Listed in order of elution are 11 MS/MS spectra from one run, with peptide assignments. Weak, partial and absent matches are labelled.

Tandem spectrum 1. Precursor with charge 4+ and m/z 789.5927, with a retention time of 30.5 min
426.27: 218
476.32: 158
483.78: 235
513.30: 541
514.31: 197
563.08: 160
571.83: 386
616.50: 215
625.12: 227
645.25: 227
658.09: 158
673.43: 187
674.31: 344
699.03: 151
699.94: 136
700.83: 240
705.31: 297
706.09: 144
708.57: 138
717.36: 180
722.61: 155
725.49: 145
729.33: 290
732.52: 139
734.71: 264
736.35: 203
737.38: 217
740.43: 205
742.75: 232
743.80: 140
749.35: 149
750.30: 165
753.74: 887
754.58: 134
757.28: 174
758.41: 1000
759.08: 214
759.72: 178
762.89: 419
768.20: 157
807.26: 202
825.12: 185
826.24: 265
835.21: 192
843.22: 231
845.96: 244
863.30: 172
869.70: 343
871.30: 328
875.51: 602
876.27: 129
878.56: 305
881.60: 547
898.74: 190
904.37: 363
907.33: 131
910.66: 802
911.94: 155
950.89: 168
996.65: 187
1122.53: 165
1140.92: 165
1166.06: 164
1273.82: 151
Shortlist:
1. [iTRAQ8plex]-H[Oxidation]C[Carbamidomethyl]DSINSDFGSESGGGGDSGSGPSASPGPR, very weak
Interpreted peaks: y4 at 426.27 | y5 at 513.30 | y5 iso1 at 514.31 | b9^2 at 699.03 | a3 at 705.31 | y8 at 768.20 | b20^2 at 1122.53 | b21^2 at 1166.06

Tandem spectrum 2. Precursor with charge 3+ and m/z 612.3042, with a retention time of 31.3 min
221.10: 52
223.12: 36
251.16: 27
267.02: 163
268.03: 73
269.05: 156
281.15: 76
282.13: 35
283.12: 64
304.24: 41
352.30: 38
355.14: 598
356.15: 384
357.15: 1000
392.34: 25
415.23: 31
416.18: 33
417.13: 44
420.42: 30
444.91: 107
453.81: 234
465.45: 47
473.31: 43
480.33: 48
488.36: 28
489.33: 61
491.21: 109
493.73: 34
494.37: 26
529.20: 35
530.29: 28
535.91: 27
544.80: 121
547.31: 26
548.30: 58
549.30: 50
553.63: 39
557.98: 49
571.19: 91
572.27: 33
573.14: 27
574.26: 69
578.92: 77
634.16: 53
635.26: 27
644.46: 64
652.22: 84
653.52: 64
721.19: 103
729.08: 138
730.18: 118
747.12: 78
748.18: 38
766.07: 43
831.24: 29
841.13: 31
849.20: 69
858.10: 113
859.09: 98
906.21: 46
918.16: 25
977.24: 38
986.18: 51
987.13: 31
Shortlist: unassigned

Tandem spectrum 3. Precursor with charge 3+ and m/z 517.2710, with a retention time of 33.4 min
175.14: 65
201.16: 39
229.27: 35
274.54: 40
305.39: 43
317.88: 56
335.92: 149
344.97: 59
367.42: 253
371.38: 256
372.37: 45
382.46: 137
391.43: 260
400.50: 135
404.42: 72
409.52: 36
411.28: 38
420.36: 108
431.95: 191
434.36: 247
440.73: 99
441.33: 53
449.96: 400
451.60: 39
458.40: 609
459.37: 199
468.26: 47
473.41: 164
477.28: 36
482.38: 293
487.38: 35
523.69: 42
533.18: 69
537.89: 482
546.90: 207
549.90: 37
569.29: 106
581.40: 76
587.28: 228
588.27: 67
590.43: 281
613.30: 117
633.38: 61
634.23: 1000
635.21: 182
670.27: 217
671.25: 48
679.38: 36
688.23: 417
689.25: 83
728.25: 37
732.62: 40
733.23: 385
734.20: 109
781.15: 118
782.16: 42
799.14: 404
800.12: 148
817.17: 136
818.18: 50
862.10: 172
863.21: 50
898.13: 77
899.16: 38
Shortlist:
1. [iTRAQ8plex]-EAEVETESPVR, very strong
Molecular formula: C58[13C]7H108N17[15N]O25 | Calculated mass: 1548.7938 Da | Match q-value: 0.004 | Protein match: peptidylprolyl isomerase (Fkbp11, A6KCA2)
Interpreted peaks: y1 at 175.14 | y3 at 371.38 | y3 iso1 at 372.37 | b5^2 at 431.95 | b1 at 434.36 | y4 or y8^2 at 458.40 | b6-H2O^2 at 473.41 | a2 at 477.28 | b6^2 at 482.38 | b7-H2O^2 at 537.89 | b7^2 at 546.90 | y5 at 587.28 | y5 iso1 at 588.27 | b8^2 at 590.43 | b3 at 634.23 | b3 iso1 at 635.21 | y6 or b10^2 at 688.23 | b4 at 733.23 | b4 iso1 at 734.20 | y7 at 817.17 | y7 iso1 at 818.18

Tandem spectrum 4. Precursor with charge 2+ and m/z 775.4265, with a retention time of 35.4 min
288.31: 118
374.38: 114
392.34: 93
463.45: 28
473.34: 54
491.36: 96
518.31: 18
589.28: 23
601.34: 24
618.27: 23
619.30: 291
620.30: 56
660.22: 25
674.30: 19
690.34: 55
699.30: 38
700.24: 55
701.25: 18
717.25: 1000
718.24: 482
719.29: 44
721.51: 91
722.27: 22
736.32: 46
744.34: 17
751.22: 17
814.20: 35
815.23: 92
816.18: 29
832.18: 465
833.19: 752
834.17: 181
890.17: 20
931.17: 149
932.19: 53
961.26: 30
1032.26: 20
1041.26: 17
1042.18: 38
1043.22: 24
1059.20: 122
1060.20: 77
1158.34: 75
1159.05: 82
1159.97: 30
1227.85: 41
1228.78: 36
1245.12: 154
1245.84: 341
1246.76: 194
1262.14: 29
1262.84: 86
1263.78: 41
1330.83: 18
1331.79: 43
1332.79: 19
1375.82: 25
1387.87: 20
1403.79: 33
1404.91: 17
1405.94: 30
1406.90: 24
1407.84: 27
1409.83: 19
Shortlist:
1. [iTRAQ8plex]-SVQVN[Deamidated]GAATELR, very strong
Molecular formula: C58[13C]7H112N19[15N]O23 | Calculated mass: 1548.8414 Da | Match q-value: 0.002 | Protein match: La ribonucleoprotein 4B (Larp4b, A0A8I6AUI4)
Interpreted peaks: y2 at 288.31 | b1 at 392.34 | b2-H2O at 473.34 | b2 at 491.36 | y4 at 518.31 | y5 at 589.28 | b3-H2O at 601.34 | b3 at 619.30 | b3 iso1 at 620.30 | y6 at 660.22 | a4 at 690.34 | y7-H2O at 699.30 | y7 at 717.25 | y8-H2O at 814.20 | b5-H2O or y8-NH3 at 815.23 | y8 at 832.18 | b5 at 833.19 | b5 iso1 at 834.17 | b6 at 890.17 | y9 at 931.17 | y9 iso1 at 932.19 | b7 at 961.26 | b8 at 1032.26 | y10 at 1059.20 | y10 iso1 at 1060.20 | y11 at 1158.34

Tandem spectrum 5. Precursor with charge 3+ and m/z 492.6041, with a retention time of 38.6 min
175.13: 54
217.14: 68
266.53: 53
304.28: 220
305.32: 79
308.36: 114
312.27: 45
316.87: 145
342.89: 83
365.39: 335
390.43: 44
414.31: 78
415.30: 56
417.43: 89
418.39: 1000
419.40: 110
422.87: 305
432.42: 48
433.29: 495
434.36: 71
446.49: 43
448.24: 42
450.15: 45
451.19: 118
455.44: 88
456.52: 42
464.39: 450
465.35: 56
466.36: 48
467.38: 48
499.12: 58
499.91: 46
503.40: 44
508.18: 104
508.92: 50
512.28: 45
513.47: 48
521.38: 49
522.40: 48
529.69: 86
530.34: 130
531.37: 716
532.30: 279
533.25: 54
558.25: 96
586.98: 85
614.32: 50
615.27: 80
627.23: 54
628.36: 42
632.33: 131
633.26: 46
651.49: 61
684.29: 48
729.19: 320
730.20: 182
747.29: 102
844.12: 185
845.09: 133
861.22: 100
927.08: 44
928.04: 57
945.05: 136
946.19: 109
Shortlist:
1. [iTRAQ8plex]-LITD[Dehydrated]NTVEER, weak
2. [iTRAQ8plex]-LITDNT[Dehydrated]VEER, weak
3. [iTRAQ8plex]-LIT[Dehydrated]DNTVEER, very weak
Protein match: SWI/SNF related, matrix associated, actin dependent regulator of chromatin, subfamily a, member 1 (Smarca1, A0A8I5YCJ3)
Interpreted peaks, taking the likeliest candidate: y1 at 175.13 | y2 at 304.28 | y5-H2O^2 at 308.36 | b3^2 or y5^2 at 316.87 | b4^2 or y6-H2O^2 at 365.39 | b1 at 418.39 | b1 iso1 at 419.40 | y7^2 at 422.87 | y3 at 433.29 | y3 iso1 at 434.36 | a2 at 503.40 | y9^2 at 529.69 | b2 at 531.37 | b8^2 at 586.98 | b3-H2O at 614.32 | y5-H2O or b3-NH3 at 615.27 | b3 at 632.33 | b9^2 at 651.49 | b4 at 729.19 | b4 iso1 at 730.20 | y6 at 747.29 | y7 at 844.12

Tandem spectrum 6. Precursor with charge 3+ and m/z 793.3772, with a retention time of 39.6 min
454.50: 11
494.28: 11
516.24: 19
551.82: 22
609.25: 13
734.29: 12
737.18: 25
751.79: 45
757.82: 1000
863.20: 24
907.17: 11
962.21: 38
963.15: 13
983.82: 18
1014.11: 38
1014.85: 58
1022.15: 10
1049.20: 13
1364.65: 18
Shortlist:
1. [iTRAQ8plex]-AATGEEVSAEDLGGADLH[Oxidation]C[Carbamidomethyl]R, very weak
Interpreted peaks: b6 at 863.20 | b7 at 962.21 | b7 iso1 at 963.15 | y9 at 1014.11

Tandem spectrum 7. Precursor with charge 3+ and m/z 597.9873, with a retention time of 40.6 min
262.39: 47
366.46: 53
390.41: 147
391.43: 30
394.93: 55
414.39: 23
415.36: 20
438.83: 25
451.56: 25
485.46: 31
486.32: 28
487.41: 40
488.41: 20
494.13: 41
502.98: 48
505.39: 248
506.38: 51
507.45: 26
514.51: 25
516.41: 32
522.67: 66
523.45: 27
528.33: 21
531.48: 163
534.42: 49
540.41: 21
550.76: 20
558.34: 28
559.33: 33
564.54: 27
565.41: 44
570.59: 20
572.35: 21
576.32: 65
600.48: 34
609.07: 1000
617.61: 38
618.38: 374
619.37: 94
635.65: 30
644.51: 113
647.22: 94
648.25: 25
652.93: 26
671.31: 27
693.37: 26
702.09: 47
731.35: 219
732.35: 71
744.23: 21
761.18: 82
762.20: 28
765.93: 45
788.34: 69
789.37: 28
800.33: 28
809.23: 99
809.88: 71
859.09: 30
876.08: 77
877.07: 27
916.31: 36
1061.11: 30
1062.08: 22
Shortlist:
1. [iTRAQ8plex]-SLILGQDNAADQSR, very strong
Molecular formula: C67[13C]7H126N23[15N]O27 | Calculated mass: 1790.9429 Da | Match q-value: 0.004 | Protein match: ER membrane protein complex subunit 3 (Emc3, Q5U2V8)
Interpreted peaks: y3 at 390.41 | y3 iso1 at 391.43 | y8^2 at 438.83 | b2 or y4 at 505.39 | y10^2 at 531.48 | y5 at 576.32 | b9^2 at 609.07 | b3 at 618.38 | b3 iso1 at 619.37 | y12^2 or b10^2 at 644.51 | y6 at 647.22 | y6 iso1 at 648.25 | b4 at 731.35 | b4 iso1 at 732.35 | y7 at 761.18 | y7 iso1 at 762.20 | b5 at 788.34 | b5 iso1 at 789.37 | b13^2 at 809.23

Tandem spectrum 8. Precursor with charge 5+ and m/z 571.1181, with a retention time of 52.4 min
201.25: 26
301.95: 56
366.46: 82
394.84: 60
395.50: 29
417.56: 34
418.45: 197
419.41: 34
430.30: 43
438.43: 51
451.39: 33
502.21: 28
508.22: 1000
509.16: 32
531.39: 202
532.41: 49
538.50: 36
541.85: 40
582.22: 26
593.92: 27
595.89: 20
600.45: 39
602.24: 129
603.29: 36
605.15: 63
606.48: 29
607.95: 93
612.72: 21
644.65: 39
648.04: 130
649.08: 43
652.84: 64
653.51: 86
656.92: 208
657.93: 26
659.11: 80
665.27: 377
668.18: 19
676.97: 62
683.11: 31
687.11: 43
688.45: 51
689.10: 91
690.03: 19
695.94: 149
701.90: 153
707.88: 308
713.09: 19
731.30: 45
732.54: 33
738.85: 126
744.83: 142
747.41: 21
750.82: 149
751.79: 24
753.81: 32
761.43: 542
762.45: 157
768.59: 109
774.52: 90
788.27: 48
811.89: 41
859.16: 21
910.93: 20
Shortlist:
1. [iTRAQ8plex]-IIAEGAN[Deamidated]GPTTPEADK[iTRAQ8plex]IFLER, strong
2. [iTRAQ8plex]-IIAEGANGPTTPEADK[iTRAQ8plex]IFLER picked at isotope +1, very weak
Molecular formula: C113[13C]14H207N31[15N]2O40 | Calculated mass: 2850.5588 Da | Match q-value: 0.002 | Protein match: Glutamate dehydrogenase 1, mitochondrial (Glud1, P10860)
Interpreted peaks, taking the likeliest candidate: b4^2 at 366.46 | b1 at 418.45 | b1 iso1 at 419.41 | y10^3 at 508.22 | b2 at 531.39 | b2 iso1 at 532.41 | b3 at 602.24 | b3 iso1 at 603.29 | y13^3 at 607.95 | b11-H2O^2 at 656.92 | y15^3 at 665.27 | y17^3 at 707.88 | b4 at 731.30 | y18^3 at 750.82 | y10^2 at 761.43 | y19^3 at 774.52 | b5 at 788.27

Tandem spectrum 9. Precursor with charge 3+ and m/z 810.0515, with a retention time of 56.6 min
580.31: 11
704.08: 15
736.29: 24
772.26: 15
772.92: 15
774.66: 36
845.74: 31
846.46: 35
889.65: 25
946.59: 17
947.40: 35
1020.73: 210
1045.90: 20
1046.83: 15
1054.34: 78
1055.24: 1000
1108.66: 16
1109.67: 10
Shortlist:
1. [iTRAQ8plex]-ISAEEALQHPYFSDFC[Carbamidomethyl]P[Oxidation]P, very weak
2. [iTRAQ8plex]-ISAEEALQHPYFSDFC[Carbamidomethyl]PP[Oxidation], very weak
Interpreted peaks, taking the likeliest candidate: b13^2 at 889.65 | b14^2 at 947.40 | b15^2 at 1020.73

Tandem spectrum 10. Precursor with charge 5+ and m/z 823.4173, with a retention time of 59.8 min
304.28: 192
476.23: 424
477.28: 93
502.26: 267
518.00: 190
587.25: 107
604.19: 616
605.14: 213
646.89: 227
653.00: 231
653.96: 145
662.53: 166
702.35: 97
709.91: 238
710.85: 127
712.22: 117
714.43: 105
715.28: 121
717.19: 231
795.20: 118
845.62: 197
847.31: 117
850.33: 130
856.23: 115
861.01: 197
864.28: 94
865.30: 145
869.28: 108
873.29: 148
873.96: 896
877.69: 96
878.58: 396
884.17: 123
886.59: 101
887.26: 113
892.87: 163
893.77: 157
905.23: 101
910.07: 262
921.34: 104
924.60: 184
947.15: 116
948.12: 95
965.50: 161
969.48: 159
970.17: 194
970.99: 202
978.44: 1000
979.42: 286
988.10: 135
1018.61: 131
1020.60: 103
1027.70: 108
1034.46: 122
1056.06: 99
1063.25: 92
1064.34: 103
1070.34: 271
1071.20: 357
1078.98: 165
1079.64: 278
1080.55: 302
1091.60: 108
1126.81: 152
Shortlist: not identified

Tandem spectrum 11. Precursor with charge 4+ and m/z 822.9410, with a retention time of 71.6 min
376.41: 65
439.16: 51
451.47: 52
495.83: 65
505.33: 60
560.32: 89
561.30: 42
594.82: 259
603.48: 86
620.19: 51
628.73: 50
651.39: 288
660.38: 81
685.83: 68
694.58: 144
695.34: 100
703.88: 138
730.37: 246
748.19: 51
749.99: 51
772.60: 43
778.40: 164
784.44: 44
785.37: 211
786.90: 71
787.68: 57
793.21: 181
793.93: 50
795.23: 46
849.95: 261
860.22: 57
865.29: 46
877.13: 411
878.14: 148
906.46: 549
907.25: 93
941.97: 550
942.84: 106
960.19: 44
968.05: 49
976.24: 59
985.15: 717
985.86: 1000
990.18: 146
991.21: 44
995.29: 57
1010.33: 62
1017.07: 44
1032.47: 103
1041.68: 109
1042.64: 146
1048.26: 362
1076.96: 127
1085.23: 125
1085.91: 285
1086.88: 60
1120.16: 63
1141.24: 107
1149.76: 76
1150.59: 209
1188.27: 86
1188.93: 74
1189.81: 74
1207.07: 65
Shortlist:
1. [iTRAQ8plex]-AEDQELESLSAIEAELEK[iTRAQ8plex]VAHQLQ, very strong
Molecular formula: C128[13C]14H234N36[15N]2O50 | Calculated mass: 3287.7346 Da | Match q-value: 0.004 | Protein match: Chromogranin-A (Chga, P10354)
Interpreted peaks: b1 at 376.41 | b2 at 505.33 | b3 at 620.19 | b9^2 at 660.38 | b10^2 at 703.88 | b4-H2O at 730.37 | y10^2 at 749.99 | y11^2 at 785.37 | y12^2 at 849.95 | b5 at 877.13 | b5 iso1 at 878.14 | y13^2 at 906.46 | y14^2 at 941.97 | y15^2 at 985.86 | b16^2 at 1017.07 | b23^3 at 1048.26 | y17^2 at 1085.91 | y18-H2O^2 at 1141.24 | y18^2 at 1150.59

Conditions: Species: Rattus rattus. Sample conditions: material: INS-1E insulinoma cells; strain: INS-1E. The protease here was trypsin. The instrument was LTQ Orbitrap Velos, and the fragmentation method was CID. Fragments were measured at unit resolution, so match them within 0.5 m/z.